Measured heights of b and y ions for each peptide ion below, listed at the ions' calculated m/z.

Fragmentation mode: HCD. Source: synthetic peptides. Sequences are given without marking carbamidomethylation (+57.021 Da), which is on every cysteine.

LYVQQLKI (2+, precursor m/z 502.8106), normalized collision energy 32
132.102;32 <y1>
260.197;36 <y2>
277.155;61 <b2>
364.737;3 <y6++>
373.281;15 <y3>
376.223;6 <b3>
446.269;19 <y7++>
501.340;17 <y4>
629.398;33 <y5>
632.340;16 <b5>
728.466;100 <y6>
745.424;3 <b6>
891.530;42 <y7>

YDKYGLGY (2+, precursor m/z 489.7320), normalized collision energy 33
182.081;100 <y1>
239.103;66 <y2>
279.098;10 <b2>
352.187;4 <y3>
407.193;14 <b3>
408.200;2 <y7++>
409.208;3 <y4>
570.256;5 <b4>
572.271;11 <y5>
627.277;13 <b5>
700.366;45 <y6>
740.361;10 <b6>
797.383;13 <b7>
815.393;53 <y7>

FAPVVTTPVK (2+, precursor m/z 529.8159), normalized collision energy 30
147.113;4 <y1>
219.113;8 <b2>
343.234;6 <y3>
420.763;100 <y8++>
444.282;3 <y4>
456.282;2 <y9++>
545.329;10 <y5>
644.398;41 <y6>
743.466;14 <y7>
840.519;27 <y8>
911.556;2 <y9>

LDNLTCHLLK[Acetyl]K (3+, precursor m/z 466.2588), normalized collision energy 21
147.113;2 <y1>
229.118;20 <b2>
317.218;2 <y2>
340.726;1 <y5++>
343.161;6 <b3>
420.742;4 <y6++>
430.302;3 <y3>
456.245;2 <b4>
471.266;25 <y7++>
527.807;14 <y8++>
543.386;2 <y4>
584.829;90 <y9++>
642.342;100 <y10++>
680.445;2 <y5>
840.476;2 <y6>
941.524;3 <y7>

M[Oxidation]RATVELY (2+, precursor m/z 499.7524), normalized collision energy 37
182.081;73 <y1>
238.618;2 <b4++>
295.165;14 <y2>
304.144;4 <b2>
375.181;2 <b3>
476.229;19 <b4>
575.297;28 <b5>
704.340;100 <b6>
817.424;9 <b7>